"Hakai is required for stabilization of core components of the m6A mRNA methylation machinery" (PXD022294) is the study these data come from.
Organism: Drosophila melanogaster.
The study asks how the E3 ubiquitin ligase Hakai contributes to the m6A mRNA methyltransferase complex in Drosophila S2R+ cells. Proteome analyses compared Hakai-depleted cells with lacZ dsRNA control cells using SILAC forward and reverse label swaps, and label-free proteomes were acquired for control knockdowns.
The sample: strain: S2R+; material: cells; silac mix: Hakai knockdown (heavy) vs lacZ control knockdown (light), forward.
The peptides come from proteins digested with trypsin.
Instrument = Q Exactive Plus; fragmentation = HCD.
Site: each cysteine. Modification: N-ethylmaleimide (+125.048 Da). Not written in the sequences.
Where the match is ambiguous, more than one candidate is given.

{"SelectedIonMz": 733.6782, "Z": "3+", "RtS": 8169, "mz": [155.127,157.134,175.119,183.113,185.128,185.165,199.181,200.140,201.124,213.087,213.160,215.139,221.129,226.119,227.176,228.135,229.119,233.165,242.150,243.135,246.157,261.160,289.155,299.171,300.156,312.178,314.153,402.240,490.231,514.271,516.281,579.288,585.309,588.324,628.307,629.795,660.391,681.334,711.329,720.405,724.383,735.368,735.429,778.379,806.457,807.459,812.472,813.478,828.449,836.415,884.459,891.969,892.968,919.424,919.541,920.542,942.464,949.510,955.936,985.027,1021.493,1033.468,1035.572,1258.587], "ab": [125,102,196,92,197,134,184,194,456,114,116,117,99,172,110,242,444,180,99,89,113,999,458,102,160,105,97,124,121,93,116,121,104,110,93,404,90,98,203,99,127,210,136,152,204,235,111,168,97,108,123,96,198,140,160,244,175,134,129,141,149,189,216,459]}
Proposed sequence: [Delta:H(2)C(2)]-YVINFDYPQNSEDYIHR - 85%; else another sequence or form - 15%
Modifications: an acetaldehyde adduct on the N-terminus | Monoisotopic mass: 2198.0069 Da | Matched intensity: 34% | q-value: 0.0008 | Protein match: ATP-dependent RNA helicase p62 (Rm62, P19109) | Protein positions: 601-617 | Order taken from the database: Y1-V2, F5-D6, P8-Q9, S11-D13, Y14-I15
Peak labels: 175.119 -> y1; 312.178 -> y2; 588.324 -> y4; 919.424 -> y7; 1033.468 -> y8; 1258.587 -> y10; 629.795 -> y10(2+); 711.329 -> y11(2+); 955.936 -> y15(2+); 289.155 -> b2; 402.240 -> b3; 516.281 -> b4; 778.379 -> b6; 261.160 -> a2; 490.231 -> internal-INFD